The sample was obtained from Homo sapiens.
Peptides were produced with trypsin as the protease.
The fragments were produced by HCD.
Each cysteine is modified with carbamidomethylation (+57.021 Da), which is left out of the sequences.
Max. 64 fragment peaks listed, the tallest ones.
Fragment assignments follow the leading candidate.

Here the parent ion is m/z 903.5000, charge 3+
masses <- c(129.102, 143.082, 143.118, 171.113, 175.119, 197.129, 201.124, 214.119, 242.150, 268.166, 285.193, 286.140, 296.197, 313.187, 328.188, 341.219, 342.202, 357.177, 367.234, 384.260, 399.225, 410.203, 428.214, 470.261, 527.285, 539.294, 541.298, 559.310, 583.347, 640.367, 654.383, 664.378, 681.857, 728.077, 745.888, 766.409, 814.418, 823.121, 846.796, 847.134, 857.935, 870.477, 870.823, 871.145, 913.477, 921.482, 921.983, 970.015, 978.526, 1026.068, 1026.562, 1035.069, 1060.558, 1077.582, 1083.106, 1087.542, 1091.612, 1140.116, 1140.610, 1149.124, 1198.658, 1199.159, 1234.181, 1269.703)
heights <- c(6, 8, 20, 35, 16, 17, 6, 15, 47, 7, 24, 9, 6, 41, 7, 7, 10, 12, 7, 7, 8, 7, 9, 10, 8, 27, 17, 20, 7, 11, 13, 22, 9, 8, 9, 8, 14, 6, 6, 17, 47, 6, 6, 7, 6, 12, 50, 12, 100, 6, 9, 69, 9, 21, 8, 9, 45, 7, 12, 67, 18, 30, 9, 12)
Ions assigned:
143.08  int AA
143.12  a2+
171.11  b2+
175.12  y1+
201.12  int LS
214.12  int AAA
242.15  b3+
285.19  a4+
286.14  int AVD
313.19  b4+
328.19  int VDL
342.20  int DLI
357.18  int AAVD
399.23  int AVDL
527.29  b6+
539.29  y9++
640.37  b7+
664.38  y6+
681.86  y12++
745.89  y13++
814.42  y14++
823.12  y22+++
846.80  y23+++
847.13  y23+++ 13C
857.94  y15++
870.48  y24+++
913.48  y16-NH3++
921.48  y8+
921.98  y16++
970.02  y17-NH3++
978.53  y17++
1026.07  y18-H2O++
1026.56  y18-NH3++
1035.07  y18++
1060.56  y9-NH3+
1077.58  y9+
1083.11  y19-NH3++
1091.61  y19++
1140.12  y20-H2O++
1140.61  y20-NH3++
1149.12  y20++
1198.66  y21++
1199.16  y21++ 13C
1234.18  y22++
1269.70  y23++
Possible sequences:
#1 VAAAVDLIIKSHQGLDRQELSFAAR (0.99)
Mods: none
Molecular formula: C119H198N36O36
Monoisotopic mass: 2707.4769 Da
Error: +0.5 ppm
Bond coverage: 17 of 24
Neutral mass: 2707.478 Da
Order not fixed by the main ion series: G14-D16, Q18-E19, L20-A24